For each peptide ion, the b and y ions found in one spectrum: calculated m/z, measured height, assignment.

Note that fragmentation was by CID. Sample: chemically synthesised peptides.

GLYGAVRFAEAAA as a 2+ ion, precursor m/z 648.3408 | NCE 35
mz[361.172]=4 [y4+] mz[462.235]=2 [b5+] mz[532.780]=3 [b10++]
mz[561.303]=4 [b6+] mz[563.288]=4 [y11++] mz[568.298]=47 [b11++]
mz[579.277]=2 [y6+] mz[603.817]=100 [b12++] mz[717.404]=4 [b7+]
mz[735.378]=4 [y7+] mz[834.447]=2 [y8+] mz[864.473]=2 [b8+]
mz[935.510]=13 [b9+] mz[962.505]=2 [y10+] mz[1064.552]=7 [b10+]
mz[1135.589]=5 [b11+]

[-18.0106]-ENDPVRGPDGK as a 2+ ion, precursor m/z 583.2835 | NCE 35
mz[204.134]=18 [y2+] mz[319.161]=2 [y3+] mz[413.233]=100 [y8++]
mz[416.214]=2 [y4+] mz[438.162]=3 [b4+] mz[470.746]=1 [y9++]
mz[473.235]=6 [y5+] mz[629.337]=6 [y6+] mz[693.331]=9 [b6+]
mz[728.405]=1 [y7+] mz[750.353]=4 [b7+] mz[825.458]=1 [y8+]
mz[847.406]=2 [b8+] mz[962.433]=47 [b9+] mz[1019.454]=5 [b10+]

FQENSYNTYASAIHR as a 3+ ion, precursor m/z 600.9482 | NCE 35
mz[276.134]=12 [b2+] mz[312.178]=2 [y2+] mz[327.688]=1 [y6++]
mz[405.177]=3 [b3+] mz[409.219]=1 [y7++] mz[425.262]=4 [y3+]
mz[459.743]=2 [y8++] mz[496.299]=3 [y4+] mz[516.765]=3 [y9++]
mz[519.220]=1 [b4+] mz[583.331]=11 [y5+] mz[641.812]=5 [y11++]
mz[654.368]=10 [y6+] mz[698.834]=17 [y12++] mz[763.355]=100 [y13++]
mz[813.863]=2 [b14++] mz[817.432]=3 [y7+] mz[827.384]=4 [y14++]
mz[918.479]=1 [y8+] mz[984.406]=2 [b8+]

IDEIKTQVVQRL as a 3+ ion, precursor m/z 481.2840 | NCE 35
mz[229.118]=20 [b2+] mz[258.169]=4 [y4++] mz[288.203]=2 [y2+]
mz[307.703]=1 [y5++] mz[358.161]=8 [b3+] mz[414.727]=4 [b7++]
mz[416.262]=14 [y3+] mz[422.256]=7 [y7++] mz[464.261]=14 [b8++]
mz[486.303]=6 [y8++] mz[513.795]=3 [b9++] mz[515.330]=14 [y4+]
mz[542.846]=21 [y9++] mz[599.340]=6 [b5+] mz[607.367]=100 [y10++]
mz[614.398]=7 [y5+] mz[655.875]=11 [b11++] mz[664.880]=80 [y11++]
mz[742.457]=2 [y6+] mz[828.446]=3 [b7+] mz[843.505]=2 [y7+]
mz[927.515]=3 [b8+]

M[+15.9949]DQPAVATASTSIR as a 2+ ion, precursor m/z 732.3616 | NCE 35
mz[263.070]=6 [b2+] mz[288.203]=1 [y2+] mz[375.235]=5 [y3+]
mz[391.128]=29 [b3+] mz[476.283]=6 [y4+] mz[537.301]=2 [y11++]
mz[559.218]=8 [b5+] mz[563.315]=17 [y5+] mz[601.330]=7 [y12++]
mz[634.352]=14 [y6+] mz[658.286]=31 [b6+] mz[806.437]=78 [y8+]
mz[830.371]=6 [b8+] mz[901.408]=8 [b9+] mz[905.505]=16 [y9+]
mz[976.542]=4 [y10+] mz[988.440]=3 [b10+] mz[1073.595]=100 [y11+]
mz[1089.488]=2 [b11+] mz[1201.654]=3 [y12+] mz[1289.604]=2 [b13+]

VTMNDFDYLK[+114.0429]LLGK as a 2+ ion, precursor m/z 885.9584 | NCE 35
mz[317.218]=12 [y3+] mz[430.302]=34 [y4+] mz[446.207]=3 [b4+]
mz[474.797]=2 [y7++] mz[561.234]=11 [b5+] mz[605.845]=2 [y9++]
mz[663.359]=5 [y10++] mz[671.311]=1 [b10++] mz[672.440]=43 [y5+]
mz[708.302]=3 [b6+] mz[720.380]=17 [y11++] mz[727.853]=2 [b11++]
mz[784.395]=1 [b12++] mz[785.524]=100 [y6+] mz[812.906]=1 [b13++]
mz[823.329]=13 [b7+] mz[836.424]=20 [y13++] mz[948.588]=40 [y7+]
mz[986.392]=5 [b8+] mz[1063.615]=48 [y8+] mz[1099.476]=12 [b9+]
mz[1210.683]=43 [y9+] mz[1325.710]=24 [y10+] mz[1341.614]=16 [b10+]
mz[1439.753]=19 [y11+] mz[1454.698]=9 [b11+] mz[1567.782]=25 [b12+]
mz[1570.793]=7 [y12+] mz[1624.804]=4 [b13+]

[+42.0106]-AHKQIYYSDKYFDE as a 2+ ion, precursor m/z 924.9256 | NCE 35
mz[263.087]=1 [y2+] mz[379.209]=10 [b3+] mz[410.156]=3 [y3+]
mz[507.267]=14 [b4+] mz[533.722]=1 [y8++] mz[573.219]=4 [y4+]
mz[574.772]=3 [b9++] mz[620.352]=21 [b5+] mz[638.820]=6 [b10++]
mz[671.796]=2 [y10++] mz[701.314]=19 [y5+] mz[720.351]=29 [b11++]
mz[783.415]=21 [b6+] mz[793.886]=60 [b12++] mz[799.872]=7 [y12++]
mz[816.341]=7 [y6+] mz[851.399]=100 [b13++] mz[868.402]=19 [y13++]
mz[903.373]=17 [y7+] mz[946.478]=19 [b7+] mz[1033.510]=6 [b8+]
mz[1066.436]=16 [y8+] mz[1148.537]=20 [b9+] mz[1229.500]=22 [y9+]
mz[1276.632]=12 [b10+] mz[1342.584]=9 [y10+] mz[1439.695]=4 [b11+]
mz[1470.642]=7 [y11+] mz[1598.737]=3 [y12+]

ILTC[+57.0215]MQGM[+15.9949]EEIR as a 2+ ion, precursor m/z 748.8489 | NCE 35
mz[227.175]=3 [b2+] mz[288.203]=11 [y2+] mz[328.223]=3 [b3+]
mz[375.676]=2 [y6++] mz[417.246]=9 [y3+] mz[488.254]=5 [b4+]
mz[505.226]=2 [y8++] mz[546.288]=13 [y4+] mz[585.241]=15 [y9++]
mz[619.294]=8 [b5+] mz[635.765]=100 [y10++] mz[692.307]=13 [y11++]
mz[693.324]=10 [y5+] mz[804.374]=2 [b7+] mz[878.404]=45 [y7+]
mz[951.410]=6 [b8+] mz[1009.444]=39 [y8+] mz[1080.452]=5 [b9+]
mz[1169.475]=20 [y9+] mz[1209.495]=9 [b10+] mz[1270.522]=24 [y10+]
mz[1322.579]=11 [b11+]

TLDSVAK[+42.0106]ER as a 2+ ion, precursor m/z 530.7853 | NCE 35
mz[175.119]=5 [y1+] mz[215.139]=20 [b2+] mz[304.162]=50 [y2+]
mz[322.690]=4 [y5++] mz[330.166]=13 [b3+] mz[379.208]=1 [b7++]
mz[417.198]=9 [b4+] mz[423.719]=7 [y7++] mz[474.267]=26 [y3+]
mz[480.261]=16 [y8++] mz[516.266]=29 [b5+] mz[545.304]=100 [y4+]
mz[587.304]=9 [b6+] mz[644.373]=16 [y5+] mz[731.405]=22 [y6+]
mz[757.409]=6 [b7+] mz[846.432]=94 [y7+] mz[886.452]=7 [b8+]

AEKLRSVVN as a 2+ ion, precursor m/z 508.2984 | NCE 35
mz[201.087]=11 [b2+] mz[232.129]=11 [y2+] mz[299.687]=3 [b5++]
mz[329.182]=6 [b3+] mz[343.203]=3 [b6++] mz[344.211]=6 [y6++]
mz[392.737]=20 [b7++] mz[408.259]=94 [y7++] mz[418.230]=9 [y4+]
mz[442.266]=100 [b4+] mz[472.780]=46 [y8++] mz[574.331]=26 [y5+]
mz[598.367]=14 [b5+] mz[685.399]=9 [b6+] mz[687.415]=43 [y6+]
mz[784.468]=43 [b7+] mz[815.510]=26 [y7+] mz[883.536]=46 [b8+]
mz[944.552]=6 [y8+]